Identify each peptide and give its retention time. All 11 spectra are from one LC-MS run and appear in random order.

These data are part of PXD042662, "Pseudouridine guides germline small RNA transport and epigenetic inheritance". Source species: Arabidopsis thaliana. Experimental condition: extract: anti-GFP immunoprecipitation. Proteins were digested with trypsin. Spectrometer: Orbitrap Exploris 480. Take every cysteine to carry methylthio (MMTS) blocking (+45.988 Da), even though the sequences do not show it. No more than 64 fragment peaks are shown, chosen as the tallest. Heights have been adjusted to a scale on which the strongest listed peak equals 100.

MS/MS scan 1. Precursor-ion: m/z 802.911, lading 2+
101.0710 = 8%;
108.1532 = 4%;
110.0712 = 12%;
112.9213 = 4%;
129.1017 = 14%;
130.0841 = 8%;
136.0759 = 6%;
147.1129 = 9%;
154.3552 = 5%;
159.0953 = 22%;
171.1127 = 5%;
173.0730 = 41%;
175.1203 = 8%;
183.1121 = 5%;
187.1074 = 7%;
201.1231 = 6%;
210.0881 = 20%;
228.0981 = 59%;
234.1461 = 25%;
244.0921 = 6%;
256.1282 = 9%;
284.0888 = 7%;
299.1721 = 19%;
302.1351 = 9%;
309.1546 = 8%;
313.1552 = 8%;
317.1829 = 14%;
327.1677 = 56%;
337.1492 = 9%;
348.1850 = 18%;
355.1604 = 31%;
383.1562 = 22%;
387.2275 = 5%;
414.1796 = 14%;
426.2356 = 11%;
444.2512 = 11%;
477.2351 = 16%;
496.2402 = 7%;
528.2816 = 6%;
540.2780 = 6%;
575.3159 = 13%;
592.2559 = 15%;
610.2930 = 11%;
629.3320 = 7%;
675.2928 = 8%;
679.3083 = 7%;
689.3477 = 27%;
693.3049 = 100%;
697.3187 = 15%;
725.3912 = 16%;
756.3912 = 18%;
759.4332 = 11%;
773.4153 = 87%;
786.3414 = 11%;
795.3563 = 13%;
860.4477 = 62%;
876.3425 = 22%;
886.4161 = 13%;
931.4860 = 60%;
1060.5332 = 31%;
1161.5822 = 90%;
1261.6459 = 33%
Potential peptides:
* ASSVVTEASPTNLNSK (confidence 0.99)
Explained peaks:
129.1017	y1-H2O+
130.0841	y1-NH3+
147.1129	y1+
183.1121	int. VT-H2O
187.1074	int. SV
201.1231	int. VT
228.0981	b3-H2O+
234.1461	y2+
256.1282	int. ASP
302.1351	int. TEA
327.1677	b4-H2O+
348.1850	y3+
387.2275	int. SVVT
426.2356	b5-H2O+
444.2512	b5+
540.2780	int. PTNLN
575.3159	y5+
756.3912	y7-NH3+
773.4153	y7+
860.4477	y8+
931.4860	y9+
1060.5332	y10+
1161.5822	y11+
Recorded at 23.5 min

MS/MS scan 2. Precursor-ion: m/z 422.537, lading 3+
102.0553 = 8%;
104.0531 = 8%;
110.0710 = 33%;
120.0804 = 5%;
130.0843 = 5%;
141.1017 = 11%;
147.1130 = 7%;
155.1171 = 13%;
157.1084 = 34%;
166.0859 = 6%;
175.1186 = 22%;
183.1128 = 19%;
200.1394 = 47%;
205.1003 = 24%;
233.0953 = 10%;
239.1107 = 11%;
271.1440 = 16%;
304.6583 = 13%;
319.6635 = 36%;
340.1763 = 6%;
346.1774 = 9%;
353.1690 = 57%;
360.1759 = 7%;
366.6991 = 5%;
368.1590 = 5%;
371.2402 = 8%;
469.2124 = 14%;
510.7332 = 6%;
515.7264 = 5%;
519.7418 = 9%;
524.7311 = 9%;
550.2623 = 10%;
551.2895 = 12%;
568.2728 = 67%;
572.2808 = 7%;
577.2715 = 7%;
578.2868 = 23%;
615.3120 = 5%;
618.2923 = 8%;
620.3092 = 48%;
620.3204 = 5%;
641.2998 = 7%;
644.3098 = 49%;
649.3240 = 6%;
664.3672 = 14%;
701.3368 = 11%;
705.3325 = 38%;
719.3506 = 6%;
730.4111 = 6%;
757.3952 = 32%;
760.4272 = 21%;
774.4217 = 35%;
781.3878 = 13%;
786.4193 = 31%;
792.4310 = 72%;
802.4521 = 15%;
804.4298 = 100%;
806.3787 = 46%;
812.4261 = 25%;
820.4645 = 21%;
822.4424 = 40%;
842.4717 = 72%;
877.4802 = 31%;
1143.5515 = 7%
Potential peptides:
* NLTMTHETYR (confidence 0.99)
Explained peaks:
102.0553	Imm-E
104.0531	Imm-M
110.0710	Imm-H
157.1084	y1-H2O+
175.1186	y1+
200.1394	a2+
346.1774	int. LTM
353.1690	y5++
368.1590	int. THE
469.2124	y7++
510.7332	y8-H2O++
519.7418	y8++
550.2623	y4-H2O+
568.2728	y4+
705.3325	y5+
806.3787	y6+
Recorded at 15.1 min

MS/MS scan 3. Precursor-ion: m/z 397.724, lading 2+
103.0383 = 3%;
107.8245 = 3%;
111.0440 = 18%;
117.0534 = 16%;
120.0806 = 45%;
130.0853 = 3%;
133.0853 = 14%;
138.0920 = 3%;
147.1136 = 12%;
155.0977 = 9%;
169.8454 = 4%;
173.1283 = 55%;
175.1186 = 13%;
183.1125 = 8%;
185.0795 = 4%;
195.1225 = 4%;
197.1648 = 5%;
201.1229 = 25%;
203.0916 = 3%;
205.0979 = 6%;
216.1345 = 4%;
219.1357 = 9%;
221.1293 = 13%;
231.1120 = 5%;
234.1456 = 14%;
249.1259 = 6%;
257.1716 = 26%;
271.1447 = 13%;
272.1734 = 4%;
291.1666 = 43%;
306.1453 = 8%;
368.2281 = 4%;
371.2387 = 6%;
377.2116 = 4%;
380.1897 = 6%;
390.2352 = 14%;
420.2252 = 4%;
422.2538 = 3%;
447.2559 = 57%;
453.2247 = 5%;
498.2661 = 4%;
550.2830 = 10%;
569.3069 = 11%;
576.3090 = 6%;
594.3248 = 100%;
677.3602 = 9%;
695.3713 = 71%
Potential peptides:
* VTFGVGSK (confidence 0.99)
Explained peaks:
120.0806	Imm-F
130.0853	y1-NH3+
147.1136	y1+
173.1283	a2+
183.1125	b2-H2O+
201.1229	b2+
205.0979	int. FG
216.1345	y2-H2O+
221.1293	int. TF-CO
231.1120	int. TF-H2O
234.1456	y2+
249.1259	int. TF
291.1666	y3+
306.1453	int. TFG
390.2352	y4+
447.2559	y5+
576.3090	y6-H2O+
594.3248	y6+
677.3602	y7-H2O+
695.3713	y7+
Recorded at 22.2 min

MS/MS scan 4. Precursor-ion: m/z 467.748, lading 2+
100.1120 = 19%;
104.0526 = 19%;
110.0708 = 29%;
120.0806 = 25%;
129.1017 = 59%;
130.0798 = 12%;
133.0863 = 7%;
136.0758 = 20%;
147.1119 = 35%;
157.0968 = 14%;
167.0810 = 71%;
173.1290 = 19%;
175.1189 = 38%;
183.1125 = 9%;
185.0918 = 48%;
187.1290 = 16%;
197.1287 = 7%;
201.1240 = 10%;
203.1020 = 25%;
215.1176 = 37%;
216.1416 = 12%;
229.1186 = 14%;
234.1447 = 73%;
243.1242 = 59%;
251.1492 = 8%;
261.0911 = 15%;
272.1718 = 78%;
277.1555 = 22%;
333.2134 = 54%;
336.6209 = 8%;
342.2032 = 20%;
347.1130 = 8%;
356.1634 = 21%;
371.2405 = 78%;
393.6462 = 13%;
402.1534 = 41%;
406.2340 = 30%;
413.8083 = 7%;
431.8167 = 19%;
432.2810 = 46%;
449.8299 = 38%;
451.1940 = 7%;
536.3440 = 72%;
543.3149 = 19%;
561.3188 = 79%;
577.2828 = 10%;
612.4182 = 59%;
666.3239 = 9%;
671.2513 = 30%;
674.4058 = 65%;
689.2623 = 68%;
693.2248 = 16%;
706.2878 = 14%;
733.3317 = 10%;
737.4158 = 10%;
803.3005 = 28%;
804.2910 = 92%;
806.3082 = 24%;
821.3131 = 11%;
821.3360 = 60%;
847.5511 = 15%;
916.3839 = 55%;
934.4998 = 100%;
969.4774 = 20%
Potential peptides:
* EMLEVVSK (confidence 0.99)
Explained peaks:
104.0526	Imm-M
129.1017	y1-H2O+
147.1119	y1+
234.1447	y2+
261.0911	b2+
333.2134	y3+
342.2032	int. LEV
356.1634	b3-H2O+
432.2810	y4+
543.3149	y5-H2O+
561.3188	y5+
674.4058	y6+
Recorded at 28.9 min

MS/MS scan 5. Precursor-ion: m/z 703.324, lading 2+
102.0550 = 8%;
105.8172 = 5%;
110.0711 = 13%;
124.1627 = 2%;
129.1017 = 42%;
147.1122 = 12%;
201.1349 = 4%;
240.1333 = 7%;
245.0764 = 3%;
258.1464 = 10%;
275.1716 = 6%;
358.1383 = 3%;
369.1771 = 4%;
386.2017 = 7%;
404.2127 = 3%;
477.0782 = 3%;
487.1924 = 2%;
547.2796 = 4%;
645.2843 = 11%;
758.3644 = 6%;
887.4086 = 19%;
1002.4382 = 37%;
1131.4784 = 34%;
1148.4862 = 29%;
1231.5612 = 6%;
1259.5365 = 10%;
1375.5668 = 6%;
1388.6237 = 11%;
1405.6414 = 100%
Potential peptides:
* TREEELEDEQK (confidence 0.99)
Explained peaks:
102.0550	Imm-E
129.1017	y1-H2O+
147.1122	y1+
245.0764	int. ED
258.1464	y2-NH3+
275.1716	y2+
386.2017	y3-H2O+
404.2127	y3+
645.2843	b5+
758.3644	b6+
887.4086	b7+
1002.4382	b8+
1131.4784	b9+
1148.4862	y9+
1259.5365	b10+
1405.6414	parent+
Recorded at 7.0 min

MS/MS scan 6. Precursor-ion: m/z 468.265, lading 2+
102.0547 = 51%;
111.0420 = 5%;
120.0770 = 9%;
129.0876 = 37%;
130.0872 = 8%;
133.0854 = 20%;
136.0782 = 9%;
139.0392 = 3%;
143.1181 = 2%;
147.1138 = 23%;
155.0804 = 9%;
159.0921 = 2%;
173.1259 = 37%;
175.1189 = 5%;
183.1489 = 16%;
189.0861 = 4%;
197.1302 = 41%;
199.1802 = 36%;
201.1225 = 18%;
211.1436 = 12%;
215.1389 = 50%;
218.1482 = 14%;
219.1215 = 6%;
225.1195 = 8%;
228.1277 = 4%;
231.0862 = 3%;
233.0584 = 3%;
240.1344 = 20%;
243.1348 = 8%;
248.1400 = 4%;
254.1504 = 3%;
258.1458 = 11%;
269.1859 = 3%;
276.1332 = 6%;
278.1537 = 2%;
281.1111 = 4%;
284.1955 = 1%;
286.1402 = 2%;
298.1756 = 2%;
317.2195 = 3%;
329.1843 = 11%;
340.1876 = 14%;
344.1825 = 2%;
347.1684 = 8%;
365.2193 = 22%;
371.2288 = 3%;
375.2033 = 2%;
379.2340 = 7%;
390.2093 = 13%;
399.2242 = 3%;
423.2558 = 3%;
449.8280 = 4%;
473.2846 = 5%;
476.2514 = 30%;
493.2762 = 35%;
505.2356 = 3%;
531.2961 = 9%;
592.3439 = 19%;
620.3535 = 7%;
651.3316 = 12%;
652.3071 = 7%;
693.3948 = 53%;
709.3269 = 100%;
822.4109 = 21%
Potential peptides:
* EITVQFAK (confidence 0.99)
Explained peaks:
102.0547	a1+
130.0872	y1-NH3+
147.1138	y1+
201.1225	y2-NH3+
215.1389	a2+
218.1482	y2+
225.1195	b2-H2O+
243.1348	b2+
329.1843	int. TVQ
344.1825	b3+
365.2193	y3+
375.2033	int. VQF
476.2514	y4-NH3+
493.2762	y4+
592.3439	y5+
693.3948	y6+
Further peaks fit a co-eluting peptide: IIGFDNTR [z=2] - y1+ 175.1189, b3+ 284.1955, y3+ 390.2093, y4+ 505.2356, y5+ 652.3071, y6+ 709.3269, y7+ 822.4109
Recorded at 34.3 min

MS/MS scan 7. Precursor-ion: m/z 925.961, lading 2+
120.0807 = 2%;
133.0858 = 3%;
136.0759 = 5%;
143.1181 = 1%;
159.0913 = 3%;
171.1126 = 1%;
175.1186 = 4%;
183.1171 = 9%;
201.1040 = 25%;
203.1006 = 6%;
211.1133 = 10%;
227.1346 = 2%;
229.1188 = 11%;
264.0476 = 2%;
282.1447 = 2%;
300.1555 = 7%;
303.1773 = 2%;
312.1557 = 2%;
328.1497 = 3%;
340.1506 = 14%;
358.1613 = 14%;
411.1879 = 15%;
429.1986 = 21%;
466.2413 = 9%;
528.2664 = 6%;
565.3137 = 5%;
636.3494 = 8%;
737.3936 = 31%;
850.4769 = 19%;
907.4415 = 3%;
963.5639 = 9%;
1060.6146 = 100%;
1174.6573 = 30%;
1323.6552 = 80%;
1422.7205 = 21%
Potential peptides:
* EVEAVCNPIITAVYQR (confidence 0.99)
Explained peaks:
136.0759	Imm-Y
143.1181	int. AV-CO
171.1126	int. AV
175.1186	y1+
229.1188	b2+
264.0476	int. CN
282.1447	int. VEA-H2O
300.1555	int. VEA
303.1773	y2+
340.1506	b3-H2O+
358.1613	b3+
411.1879	b4-H2O+
429.1986	b4+
466.2413	y3+
528.2664	b5+
565.3137	y4+
636.3494	y5+
737.3936	y6+
850.4769	y7+
963.5639	y8+
1060.6146	y9+
1174.6573	y10+
1323.6552	y11+
1422.7205	y12+
Recorded at 79.7 min

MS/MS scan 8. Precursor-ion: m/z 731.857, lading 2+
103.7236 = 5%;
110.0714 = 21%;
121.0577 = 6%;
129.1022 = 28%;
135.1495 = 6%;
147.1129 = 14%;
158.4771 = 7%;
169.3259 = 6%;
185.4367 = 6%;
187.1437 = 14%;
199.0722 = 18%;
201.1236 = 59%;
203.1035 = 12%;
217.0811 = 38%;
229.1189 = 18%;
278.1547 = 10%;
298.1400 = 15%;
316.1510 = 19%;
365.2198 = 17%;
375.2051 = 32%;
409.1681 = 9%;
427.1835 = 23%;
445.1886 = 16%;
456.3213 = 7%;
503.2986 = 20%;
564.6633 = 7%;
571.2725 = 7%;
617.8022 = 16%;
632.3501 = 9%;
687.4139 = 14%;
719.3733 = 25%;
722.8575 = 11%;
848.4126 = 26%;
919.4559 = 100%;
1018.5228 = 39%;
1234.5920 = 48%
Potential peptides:
* EVSEVAESEKPMK (confidence 0.99)
Explained peaks:
129.1022	y1-H2O+
147.1129	y1+
199.0722	int. SE-H2O
201.1236	a2+
217.0811	int. SE
229.1189	b2+
278.1547	y2+
298.1400	b3-H2O+
316.1510	b3+
375.2051	y3+
427.1835	b4-H2O+
445.1886	b4+
503.2986	y4+
617.8022	y11++
632.3501	y5+
719.3733	y6+
722.8575	parent-H2O++
848.4126	y7+
919.4559	y8+
1018.5228	y9+
1234.5920	y11+
Recorded at 11.3 min

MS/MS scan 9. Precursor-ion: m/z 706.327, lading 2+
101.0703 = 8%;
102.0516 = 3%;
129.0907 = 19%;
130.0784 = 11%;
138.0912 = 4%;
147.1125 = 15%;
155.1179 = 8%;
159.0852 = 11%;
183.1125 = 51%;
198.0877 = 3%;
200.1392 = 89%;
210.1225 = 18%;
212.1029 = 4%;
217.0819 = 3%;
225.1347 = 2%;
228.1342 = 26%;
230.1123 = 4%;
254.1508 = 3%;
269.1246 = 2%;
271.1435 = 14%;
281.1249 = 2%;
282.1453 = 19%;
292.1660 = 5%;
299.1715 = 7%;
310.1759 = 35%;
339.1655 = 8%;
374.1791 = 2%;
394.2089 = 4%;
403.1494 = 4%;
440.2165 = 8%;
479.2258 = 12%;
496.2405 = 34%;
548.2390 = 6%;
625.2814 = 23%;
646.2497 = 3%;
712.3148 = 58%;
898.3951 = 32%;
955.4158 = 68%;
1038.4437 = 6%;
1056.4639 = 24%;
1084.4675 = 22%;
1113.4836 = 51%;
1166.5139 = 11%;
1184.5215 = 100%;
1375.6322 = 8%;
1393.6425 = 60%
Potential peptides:
* QVAGTGWSEGEYK (confidence 0.99)
Explained peaks:
101.0703	a1+
147.1125	y1+
200.1392	a2+
210.1225	b2-H2O+
212.1029	int. AGT-H2O
217.0819	int. SE
228.1342	b2+
230.1123	int. AGT
282.1453	b3-NH3+
292.1660	y2-H2O+
299.1715	b3+
310.1759	y2+
339.1655	b4-NH3+
440.2165	b5-NH3+
496.2405	y4+
548.2390	y10-H2O++
625.2814	y5+
712.3148	y6+
898.3951	y7+
955.4158	y8+
1038.4437	y9-H2O+
1056.4639	y9+
1084.4675	b11-H2O+
1113.4836	y10+
1166.5139	y11-H2O+
1184.5215	y11+
Recorded at 28.1 min

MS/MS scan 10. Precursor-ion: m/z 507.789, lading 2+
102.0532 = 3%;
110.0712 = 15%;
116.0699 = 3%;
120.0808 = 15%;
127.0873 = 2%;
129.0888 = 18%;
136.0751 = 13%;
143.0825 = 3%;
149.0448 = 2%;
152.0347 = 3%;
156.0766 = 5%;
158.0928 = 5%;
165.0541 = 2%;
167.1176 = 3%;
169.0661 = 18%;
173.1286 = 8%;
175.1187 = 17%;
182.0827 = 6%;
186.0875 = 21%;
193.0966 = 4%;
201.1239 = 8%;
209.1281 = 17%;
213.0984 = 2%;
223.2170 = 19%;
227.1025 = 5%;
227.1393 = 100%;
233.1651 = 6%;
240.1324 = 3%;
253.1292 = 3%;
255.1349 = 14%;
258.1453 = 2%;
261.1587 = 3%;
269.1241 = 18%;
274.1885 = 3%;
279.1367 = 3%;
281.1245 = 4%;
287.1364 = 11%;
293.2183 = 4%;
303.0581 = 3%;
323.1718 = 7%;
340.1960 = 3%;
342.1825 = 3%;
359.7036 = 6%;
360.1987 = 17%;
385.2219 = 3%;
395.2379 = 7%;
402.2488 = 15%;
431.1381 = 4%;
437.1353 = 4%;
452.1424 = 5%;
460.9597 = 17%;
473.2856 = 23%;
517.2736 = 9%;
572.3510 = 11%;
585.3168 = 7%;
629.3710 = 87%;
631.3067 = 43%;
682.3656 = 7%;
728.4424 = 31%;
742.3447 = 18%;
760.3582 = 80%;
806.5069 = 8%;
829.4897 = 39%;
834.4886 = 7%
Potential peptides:
* GQTVGVIGAGR (confidence 0.99)
Explained peaks:
158.0928	a2+
175.1187	y1+
186.0875	b2+
240.1324	int. TVG-H2O
258.1453	int. TVG
269.1241	b3-H2O+
287.1364	b3+
360.1987	y4+
473.2856	y5+
572.3510	y6+
629.3710	y7+
728.4424	y8+
829.4897	y9+
Recorded at 19.2 min

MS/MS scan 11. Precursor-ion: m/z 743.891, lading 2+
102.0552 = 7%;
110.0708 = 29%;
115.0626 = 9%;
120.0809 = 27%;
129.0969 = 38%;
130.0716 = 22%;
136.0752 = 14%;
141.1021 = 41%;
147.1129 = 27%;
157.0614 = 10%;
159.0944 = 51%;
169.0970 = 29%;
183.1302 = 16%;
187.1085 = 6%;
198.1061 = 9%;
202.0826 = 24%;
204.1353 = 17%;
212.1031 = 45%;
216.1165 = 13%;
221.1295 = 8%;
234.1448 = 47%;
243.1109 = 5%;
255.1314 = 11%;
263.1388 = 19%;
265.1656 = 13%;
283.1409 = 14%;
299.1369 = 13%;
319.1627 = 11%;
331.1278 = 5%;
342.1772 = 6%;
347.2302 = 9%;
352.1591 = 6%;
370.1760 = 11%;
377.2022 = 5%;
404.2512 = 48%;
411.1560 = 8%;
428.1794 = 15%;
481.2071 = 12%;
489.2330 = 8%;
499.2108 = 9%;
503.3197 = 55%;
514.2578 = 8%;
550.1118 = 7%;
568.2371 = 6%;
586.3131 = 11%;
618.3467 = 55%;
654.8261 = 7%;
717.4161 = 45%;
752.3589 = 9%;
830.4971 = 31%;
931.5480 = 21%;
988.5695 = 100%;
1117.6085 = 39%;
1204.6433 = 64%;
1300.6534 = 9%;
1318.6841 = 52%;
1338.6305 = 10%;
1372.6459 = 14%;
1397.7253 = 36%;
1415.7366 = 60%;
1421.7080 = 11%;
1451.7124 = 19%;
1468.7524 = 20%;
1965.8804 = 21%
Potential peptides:
* APNSEGTLVDVGLSK (confidence 0.99)
Explained peaks:
102.0552	Imm-E
141.1021	a2+
147.1129	y1+
169.0970	b2+
202.0826	int. NS
212.1031	int. PN
234.1448	y2+
283.1409	b3+
299.1369	int. PNS
331.1278	int. NSE
342.1772	a4+
347.2302	y3+
352.1591	b4-H2O+
370.1760	b4+
404.2512	y4+
428.1794	int. PNSE
481.2071	b5-H2O+
499.2108	b5+
503.3197	y5+
618.3467	y6+
717.4161	y7+
752.3589	b8-H2O+
830.4971	y8+
931.5480	y9+
988.5695	y10+
1117.6085	y11+
1204.6433	y12+
1318.6841	y13+
1397.7253	y14-H2O+
1415.7366	y14+
Recorded at 41.5 min